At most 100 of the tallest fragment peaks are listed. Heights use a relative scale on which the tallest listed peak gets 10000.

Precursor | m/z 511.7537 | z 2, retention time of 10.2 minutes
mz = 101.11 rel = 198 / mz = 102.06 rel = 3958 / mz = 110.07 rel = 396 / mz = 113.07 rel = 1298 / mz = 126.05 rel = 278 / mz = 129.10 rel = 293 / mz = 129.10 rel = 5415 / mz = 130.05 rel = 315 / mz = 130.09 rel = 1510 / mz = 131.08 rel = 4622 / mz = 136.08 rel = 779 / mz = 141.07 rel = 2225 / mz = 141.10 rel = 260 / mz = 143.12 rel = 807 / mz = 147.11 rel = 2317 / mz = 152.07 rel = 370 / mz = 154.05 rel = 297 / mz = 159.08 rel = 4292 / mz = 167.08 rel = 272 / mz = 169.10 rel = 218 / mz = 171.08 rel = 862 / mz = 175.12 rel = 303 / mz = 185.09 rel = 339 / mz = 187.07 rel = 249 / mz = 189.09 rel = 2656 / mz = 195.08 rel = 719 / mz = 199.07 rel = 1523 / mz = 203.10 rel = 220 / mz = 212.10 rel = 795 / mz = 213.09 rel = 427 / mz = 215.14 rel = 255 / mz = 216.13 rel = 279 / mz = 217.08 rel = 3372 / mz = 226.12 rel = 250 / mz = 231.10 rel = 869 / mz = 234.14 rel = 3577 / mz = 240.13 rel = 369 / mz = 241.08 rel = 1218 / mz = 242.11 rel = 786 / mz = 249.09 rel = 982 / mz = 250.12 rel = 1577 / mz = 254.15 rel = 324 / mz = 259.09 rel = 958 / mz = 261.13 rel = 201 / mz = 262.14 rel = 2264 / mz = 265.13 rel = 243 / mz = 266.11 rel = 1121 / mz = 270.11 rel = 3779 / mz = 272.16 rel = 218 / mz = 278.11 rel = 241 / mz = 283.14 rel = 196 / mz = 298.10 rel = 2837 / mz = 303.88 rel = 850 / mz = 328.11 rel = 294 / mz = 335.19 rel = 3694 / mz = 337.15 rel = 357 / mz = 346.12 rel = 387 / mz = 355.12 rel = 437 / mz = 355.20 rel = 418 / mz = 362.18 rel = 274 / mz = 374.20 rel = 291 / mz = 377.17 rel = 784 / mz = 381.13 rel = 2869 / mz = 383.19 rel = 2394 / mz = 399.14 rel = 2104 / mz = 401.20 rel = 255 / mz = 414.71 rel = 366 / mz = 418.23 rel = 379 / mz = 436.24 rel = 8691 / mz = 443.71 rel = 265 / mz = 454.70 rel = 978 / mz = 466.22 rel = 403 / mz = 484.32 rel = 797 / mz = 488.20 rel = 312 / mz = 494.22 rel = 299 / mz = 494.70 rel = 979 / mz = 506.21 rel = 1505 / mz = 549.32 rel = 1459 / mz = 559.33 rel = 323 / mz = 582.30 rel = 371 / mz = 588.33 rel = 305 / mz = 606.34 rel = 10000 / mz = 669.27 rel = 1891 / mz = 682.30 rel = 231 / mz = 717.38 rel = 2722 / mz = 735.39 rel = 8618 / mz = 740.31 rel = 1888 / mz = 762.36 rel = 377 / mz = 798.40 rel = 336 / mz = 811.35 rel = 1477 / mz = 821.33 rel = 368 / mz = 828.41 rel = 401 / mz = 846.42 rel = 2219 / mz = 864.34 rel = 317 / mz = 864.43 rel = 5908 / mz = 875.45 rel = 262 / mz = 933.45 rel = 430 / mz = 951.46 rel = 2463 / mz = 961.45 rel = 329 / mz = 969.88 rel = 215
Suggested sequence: ASEEGITTSK, probability 99%
Elemental formula: C41H71N11O19; Calculated monoisotopic mass: 1021.4928 Da; Bonds covered: 9 of 9; Protein match: Myomesin-1 (MYOM1, P52179); Precursor neutral mass: 1021.493 Da; Specificity: one end was not made by the enzyme; Order taken from the database: none
Fragment assignments: 101.11 [imm K], 102.06 [imm E], 129.10 [y1-H2O], 130.09 [y1-NH3], 131.08 [a2], 141.07 [b2-H2O], 147.11 [y1], 159.08 [b2], 171.08 [int(TS-H2O)], 185.09 [int(TT-H2O)], 187.07 [int(EG)], 189.09 [int(TS)], 199.07 [int(SE-H2O)], 203.10 [int(TT)], 215.14 [int(IT)], 216.13 [y2-H2O], 217.08 [int(SE)], 231.10 [int(EE-CO)], 234.14 [y2], 241.08 [int(EE-H2O)], 254.15 [int(GIT-H2O)], 259.09 [int(EE)], 270.11 [b3-H2O], 272.16 [int(GIT)], 328.11 [int(SEE-H2O)], 335.19 [y3], 346.12 [int(SEE)], 401.20 [int(EGIT)], 418.23 [y4-H2O], 436.24 [y4], 549.32 [y5], 588.33 [y6-H2O], 606.34 [y6], 717.38 [y7-H2O], 735.39 [y7], 846.42 [y8-H2O], 864.43 [y8], 933.45 [y9-H2O], 951.46 [y9]

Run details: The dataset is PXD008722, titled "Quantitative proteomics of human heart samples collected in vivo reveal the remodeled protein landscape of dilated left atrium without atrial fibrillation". Species of origin: Homo sapiens. Sample details: material: right atrium biopsy; clinical group: mitral valve regurgitation; fraction: 4. enzyme=trypsin. Mass spectrometer: Q Exactive. Fragmentation method: HCD.